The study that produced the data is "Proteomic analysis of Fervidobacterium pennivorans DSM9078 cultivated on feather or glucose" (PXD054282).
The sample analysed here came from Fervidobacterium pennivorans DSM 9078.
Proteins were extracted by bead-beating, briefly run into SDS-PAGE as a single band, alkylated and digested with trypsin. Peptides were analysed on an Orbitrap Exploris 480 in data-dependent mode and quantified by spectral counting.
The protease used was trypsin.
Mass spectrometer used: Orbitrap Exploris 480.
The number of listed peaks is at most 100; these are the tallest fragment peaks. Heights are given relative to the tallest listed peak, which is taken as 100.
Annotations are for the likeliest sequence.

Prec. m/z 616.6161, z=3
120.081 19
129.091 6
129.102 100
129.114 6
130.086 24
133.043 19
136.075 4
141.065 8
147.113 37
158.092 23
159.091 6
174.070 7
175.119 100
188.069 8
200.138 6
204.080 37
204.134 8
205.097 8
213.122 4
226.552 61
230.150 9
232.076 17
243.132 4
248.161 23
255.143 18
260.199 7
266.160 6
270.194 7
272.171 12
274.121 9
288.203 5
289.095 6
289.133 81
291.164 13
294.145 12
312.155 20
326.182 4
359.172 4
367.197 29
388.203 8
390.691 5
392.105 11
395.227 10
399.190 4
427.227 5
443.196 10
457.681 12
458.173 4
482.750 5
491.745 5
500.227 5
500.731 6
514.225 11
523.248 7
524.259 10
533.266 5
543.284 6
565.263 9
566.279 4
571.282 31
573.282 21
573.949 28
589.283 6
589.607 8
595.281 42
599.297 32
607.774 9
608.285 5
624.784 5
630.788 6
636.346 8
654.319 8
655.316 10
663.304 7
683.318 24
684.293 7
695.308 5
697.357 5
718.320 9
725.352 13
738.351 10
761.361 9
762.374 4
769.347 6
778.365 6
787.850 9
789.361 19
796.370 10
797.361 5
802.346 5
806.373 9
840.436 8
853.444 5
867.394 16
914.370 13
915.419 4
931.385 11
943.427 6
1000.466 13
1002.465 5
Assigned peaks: 147.113 is y1+, 248.161 is y2+, 395.227 is y3+, 655.316 is y5+, 802.346 is y6+, 931.385 is y7+, 270.194 is b2+, 571.282 is b5+, 718.320 is b6+, 789.361 is b7+, 129.102 is y1-H2O+, 130.086 is y1-NH3+, 230.150 is y2-H2O+, 738.351 is y6-CH4SO+, 867.394 is y7-CH4SO+, 914.370 is y7-NH3+, 457.681 is y7-NH3++, 654.319 is b6-CH4SO+, 725.352 is b7-CH4SO+, 761.361 is a7+, 595.281 is prec-CH4SO+++, 120.081 is F immonium, 129.114 is R immonium
Sequence: IRDADM[+15.9949]AKEM[+15.9949]MEFTK
Match confidence: highly likely, 85%
Next best: IRDADM[+15.9949]AKEMM[+15.9949]EFTK (less likely, 10%)
Elemental formula: C76H126N20O27S3; Monoisotopic mass: 1846.8263 Da; Matched intensity: 32%; Bond coverage: 10 of 14; Protein match: Flagellin (Ferpe_1852, H9UEF9); Location: 348-362; Taxon: Fervidobacterium pennivorans; Order not shown by the fragments: I1-R2, D3-D5, M11-E12